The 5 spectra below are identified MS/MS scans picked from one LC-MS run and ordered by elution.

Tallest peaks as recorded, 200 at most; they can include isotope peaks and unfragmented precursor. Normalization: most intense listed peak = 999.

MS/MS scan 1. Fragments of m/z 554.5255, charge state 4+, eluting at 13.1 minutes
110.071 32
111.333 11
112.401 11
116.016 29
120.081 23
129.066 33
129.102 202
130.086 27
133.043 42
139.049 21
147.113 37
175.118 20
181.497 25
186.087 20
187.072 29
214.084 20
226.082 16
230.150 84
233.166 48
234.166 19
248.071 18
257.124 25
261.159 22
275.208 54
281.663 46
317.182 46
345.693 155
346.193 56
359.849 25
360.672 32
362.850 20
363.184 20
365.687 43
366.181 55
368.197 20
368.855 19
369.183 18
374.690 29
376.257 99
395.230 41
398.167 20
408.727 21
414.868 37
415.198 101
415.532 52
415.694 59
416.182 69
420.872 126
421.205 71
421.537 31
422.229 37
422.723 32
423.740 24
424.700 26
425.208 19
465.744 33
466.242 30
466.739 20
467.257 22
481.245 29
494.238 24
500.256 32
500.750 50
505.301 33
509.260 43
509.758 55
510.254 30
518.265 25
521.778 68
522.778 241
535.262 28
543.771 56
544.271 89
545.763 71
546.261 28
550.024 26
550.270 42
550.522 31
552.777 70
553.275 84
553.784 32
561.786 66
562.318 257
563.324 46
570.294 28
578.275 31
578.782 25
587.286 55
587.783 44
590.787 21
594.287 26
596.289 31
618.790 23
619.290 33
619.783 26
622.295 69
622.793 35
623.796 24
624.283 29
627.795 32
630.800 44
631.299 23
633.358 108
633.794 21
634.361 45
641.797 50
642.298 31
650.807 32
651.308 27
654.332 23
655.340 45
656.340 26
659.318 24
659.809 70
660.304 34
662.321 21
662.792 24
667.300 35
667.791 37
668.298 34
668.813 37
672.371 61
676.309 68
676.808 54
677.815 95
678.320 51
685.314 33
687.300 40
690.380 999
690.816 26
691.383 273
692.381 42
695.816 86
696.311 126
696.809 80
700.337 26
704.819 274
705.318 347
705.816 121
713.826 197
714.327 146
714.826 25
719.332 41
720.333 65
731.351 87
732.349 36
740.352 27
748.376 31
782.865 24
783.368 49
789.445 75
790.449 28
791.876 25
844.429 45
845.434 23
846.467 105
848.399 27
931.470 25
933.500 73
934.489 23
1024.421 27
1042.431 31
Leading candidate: QGAKPEHISSSC(+57.02)SGVGAGETKK (99%)
Modifications: carbamidomethylation on C12
Calculated mass: 2214.0699 Da
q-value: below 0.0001
From protein: Uncharacterized protein (TGME49_250820, A0A125YIE5)
Observed mass: 2214.073 Da
Fragment matches: 147.11 y1, 275.21 y2, 376.26 y3, 505.30 y4, 562.32 y5, 281.66 y5²⁺, 633.36 y6, 317.18 y6²⁺, 690.38 y7, 345.69 y7²⁺, 789.45 y8, 395.23 y8²⁺, 846.47 y9, 423.74 y9²⁺, 933.50 y10, 467.26 y10²⁺, 590.79 y12²⁺, 677.82 y14²⁺, 186.09 b2, 257.12 b3, 748.38 b7, 374.69 b7²⁺, 518.27 b10²⁺, 561.79 b11²⁺, 641.80 b12²⁺, 685.31 b13²⁺, 713.83 b14²⁺, 791.88 b16²⁺, 129.10 y1-H2O, 130.09 y1-NH3, 672.37 y7-H2O, 668.81 y14-H2O²⁺, 368.20 b4-NH3, 594.29 b6-NH3, 731.35 b7-NH3, 365.69 b7-H2O²⁺, 366.18 b7-NH3²⁺, 844.43 b8-NH3, 422.23 b8-H2O²⁺, 422.72 b8-NH3²⁺, 931.47 b9-NH3, 465.74 b9-H2O²⁺, 509.26 b10-H2O²⁺, 509.76 b10-NH3²⁺, 552.78 b11-H2O²⁺, 676.31 b13-H2O²⁺, 704.82 b14-H2O²⁺, 705.32 b14-NH3²⁺, 782.87 b16-H2O²⁺, 783.37 b16-NH3²⁺, 550.02 prec-H2O⁴⁺, 550.27 prec-NH3⁴⁺, 129.07 internal GA, 187.07 internal GE, 230.15 internal TK, 248.07 internal SC(+57.02), 651.31 internal PEHISS, 110.07 immonium H, 133.04 immonium C(cam), 346.19 y7²⁺+i, 466.24 b9-H2O²⁺+i, 466.74 b9-H2O²⁺+2i, 510.25 b10-NH3²⁺+i, 550.52 prec-NH3⁴⁺+i, 553.28 b11-H2O²⁺+i, 563.32 y5+i, 634.36 y6+i, 642.30 b12²⁺+i, 676.81 b13-H2O²⁺+i, 678.32 y14²⁺+i, 691.38 y7+i, 692.38 y7+2i, 705.82 b14-NH3²⁺+i, 714.33 b14²⁺+i, 714.83 b14²⁺+2i, 732.35 b7-NH3+i, 790.45 y8+i, 845.43 b8-NH3+i

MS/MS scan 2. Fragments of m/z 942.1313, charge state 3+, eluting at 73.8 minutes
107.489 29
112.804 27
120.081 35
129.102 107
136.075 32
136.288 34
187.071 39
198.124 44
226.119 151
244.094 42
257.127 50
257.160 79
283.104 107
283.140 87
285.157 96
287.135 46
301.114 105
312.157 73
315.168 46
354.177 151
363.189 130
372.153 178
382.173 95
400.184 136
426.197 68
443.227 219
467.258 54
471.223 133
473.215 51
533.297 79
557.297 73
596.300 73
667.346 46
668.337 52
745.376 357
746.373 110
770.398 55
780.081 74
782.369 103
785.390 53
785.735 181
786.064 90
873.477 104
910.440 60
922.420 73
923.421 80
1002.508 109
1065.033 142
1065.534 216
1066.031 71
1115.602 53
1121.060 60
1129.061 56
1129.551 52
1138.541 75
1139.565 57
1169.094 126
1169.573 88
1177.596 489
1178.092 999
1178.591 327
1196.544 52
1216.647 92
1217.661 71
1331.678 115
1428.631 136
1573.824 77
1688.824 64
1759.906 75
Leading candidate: ADAGGVPQGALEADQLDTLEKPDAVSEK (90%)
Modifications: none
Calculated mass: 2823.3774 Da
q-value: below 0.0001
From protein: CW-type Zinc Finger protein (TGME49_232370, A0A125YTJ6)
Observed mass: 2823.372 Da
Fragment matches: 363.19 y3, 533.30 y5, 745.38 y7, 873.48 y8, 1002.51 y9, 1115.60 y10, 1216.65 y11, 1331.68 y12, 1065.03 y20²⁺, 1129.06 y21²⁺, 1177.60 y22²⁺, 187.07 b2, 372.15 b5, 471.22 b6, 129.10 y1-H2O, 1169.09 y22-NH3²⁺, 443.23 a6, 244.09 internal DAG, 257.13 internal QGA, 283.14 internal PQG, 285.16 internal AGGV, 301.11 internal DAGG, 354.18 internal PQGA, 746.37 y7+i, 1065.53 y20²⁺+i, 1066.03 y20²⁺+2i, 1178.09 y22²⁺+i, 1178.59 y22²⁺+2i, 1217.66 y11+i

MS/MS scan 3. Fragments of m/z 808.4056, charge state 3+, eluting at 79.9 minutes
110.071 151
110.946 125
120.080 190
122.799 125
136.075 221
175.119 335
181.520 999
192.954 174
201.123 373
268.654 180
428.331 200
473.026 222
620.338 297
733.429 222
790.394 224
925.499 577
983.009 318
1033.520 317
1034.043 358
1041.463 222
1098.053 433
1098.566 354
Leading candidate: EVETDSSARPALTGFELSSLASR (90%)
Modifications: none
Calculated mass: 2422.1976 Da
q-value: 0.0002
From protein: HECT-domain (Ubiquitin-transferase) domain-containing protein (TGME49_280660, S8GMU2)
Observed mass: 2422.195 Da
Fragment matches: 175.12 y1, 620.34 y6, 733.43 y7, 925.50 y18²⁺, 983.01 y19²⁺, 1098.05 y21²⁺, 201.12 a2, 120.08 immonium F

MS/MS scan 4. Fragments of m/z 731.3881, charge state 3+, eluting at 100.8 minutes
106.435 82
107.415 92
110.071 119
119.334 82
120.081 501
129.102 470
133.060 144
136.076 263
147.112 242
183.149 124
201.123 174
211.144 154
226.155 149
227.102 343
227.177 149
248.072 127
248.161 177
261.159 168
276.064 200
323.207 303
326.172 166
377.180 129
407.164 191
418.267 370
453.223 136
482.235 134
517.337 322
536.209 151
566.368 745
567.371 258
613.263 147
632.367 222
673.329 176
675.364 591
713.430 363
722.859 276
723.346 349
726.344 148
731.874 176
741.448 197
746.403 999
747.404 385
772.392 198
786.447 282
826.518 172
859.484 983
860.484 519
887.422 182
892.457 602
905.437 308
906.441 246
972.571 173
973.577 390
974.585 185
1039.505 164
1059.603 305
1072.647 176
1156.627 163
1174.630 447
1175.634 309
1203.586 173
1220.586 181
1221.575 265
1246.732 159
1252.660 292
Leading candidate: LKDYQEQIDSLLNDVGLTK (99%)
Modifications: none
Calculated mass: 2191.1372 Da
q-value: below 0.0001
From protein: Myosin heavy chain, putative (TGME49_208370, S8FC47)
Observed mass: 2191.142 Da
Fragment matches: 147.11 y1, 248.16 y2, 418.27 y4, 517.34 y5, 632.37 y6, 746.40 y7, 859.48 y8, 972.57 y9, 1059.60 y10, 1174.63 y11, 905.44 b7, 453.22 b7²⁺, 1220.59 b10, 129.10 y1-H2O, 201.12 y4-NH3²⁺, 1156.63 y11-H2O, 887.42 b7-H2O, 772.39 b13-NH3²⁺, 136.08 immonium Y, 747.40 y7+i, 860.48 y8+i, 906.44 b7+i, 1175.63 y11+i

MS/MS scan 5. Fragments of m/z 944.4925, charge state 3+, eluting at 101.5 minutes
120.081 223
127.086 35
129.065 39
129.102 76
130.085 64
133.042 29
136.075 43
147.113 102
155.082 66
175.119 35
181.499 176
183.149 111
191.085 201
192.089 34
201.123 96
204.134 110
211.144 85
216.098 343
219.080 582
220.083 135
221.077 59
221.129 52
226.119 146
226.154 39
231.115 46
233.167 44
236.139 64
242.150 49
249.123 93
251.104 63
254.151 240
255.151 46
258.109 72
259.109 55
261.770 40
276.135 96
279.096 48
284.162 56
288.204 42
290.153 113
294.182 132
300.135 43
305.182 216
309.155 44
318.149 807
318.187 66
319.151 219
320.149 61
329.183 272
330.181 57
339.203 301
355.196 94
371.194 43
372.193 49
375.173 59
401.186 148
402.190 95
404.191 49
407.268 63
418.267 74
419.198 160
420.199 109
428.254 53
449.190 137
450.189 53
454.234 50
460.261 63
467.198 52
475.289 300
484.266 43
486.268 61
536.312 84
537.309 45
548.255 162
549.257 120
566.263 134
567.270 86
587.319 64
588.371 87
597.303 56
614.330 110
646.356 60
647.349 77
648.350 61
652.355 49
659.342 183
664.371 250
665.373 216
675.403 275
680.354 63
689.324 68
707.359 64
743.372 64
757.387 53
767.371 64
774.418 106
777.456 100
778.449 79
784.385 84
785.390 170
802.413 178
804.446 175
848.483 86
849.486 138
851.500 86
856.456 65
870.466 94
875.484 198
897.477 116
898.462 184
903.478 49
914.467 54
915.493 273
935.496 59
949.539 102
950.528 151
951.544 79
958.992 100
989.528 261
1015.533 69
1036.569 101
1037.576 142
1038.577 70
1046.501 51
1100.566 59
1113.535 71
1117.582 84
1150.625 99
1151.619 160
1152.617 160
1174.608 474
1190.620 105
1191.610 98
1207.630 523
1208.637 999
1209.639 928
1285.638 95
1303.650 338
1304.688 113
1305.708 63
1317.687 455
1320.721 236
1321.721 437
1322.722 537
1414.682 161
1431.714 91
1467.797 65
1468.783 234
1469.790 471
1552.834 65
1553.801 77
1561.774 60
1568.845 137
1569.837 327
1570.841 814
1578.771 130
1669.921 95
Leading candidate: TNLVGM(+15.99)GILPLQFQEGQNAESLGLTGK (99%)
Modifications: oxidation on M6
Calculated mass: 2830.4535 Da
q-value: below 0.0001
From protein: aconitate hydratase (TGME49_226730, A0A125YJV5)
Observed mass: 2830.456 Da
Fragment matches: 147.11 y1, 204.13 y2, 305.18 y3, 418.27 y4, 475.29 y5, 588.37 y6, 675.40 y7, 804.45 y8, 875.48 y9, 989.53 y10, 1117.58 y11, 1174.61 y12, 1303.65 y13, 1431.71 y14, 1578.77 y15, 958.99 y18²⁺, 1015.53 y19²⁺, 216.10 b2, 329.18 b3, 428.25 b4, 689.32 b7, 802.41 b8, 915.49 b9, 129.10 y1-H2O, 130.09 y1-NH3, 201.12 y4-NH3²⁺, 486.27 y10-H2O²⁺, 1285.64 y13-H2O, 1414.68 y14-NH3, 707.36 y14-H2O²⁺, 785.39 b8-NH3, 851.50 b9-CH4SO, 897.48 b9-H2O, 898.46 b9-NH3, 774.42 a8, 318.15 internal M(+15.99)GI, 339.20 internal PLQ, 404.19 internal QFQ, 614.33 internal PLQFQ, 743.37 internal PLQFQE, 120.08 immonium F, 319.15 internal M(+15.99)GI+i

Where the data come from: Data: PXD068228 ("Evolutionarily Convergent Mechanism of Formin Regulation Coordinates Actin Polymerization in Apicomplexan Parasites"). Organism: Toxoplasma gondii ME49. Conditions of this sample: strain: ME49; extract: in-gel tryptic digest. For digestion, trypsin was used. The mass spectrometer used for acquisition was Orbitrap Eclipse.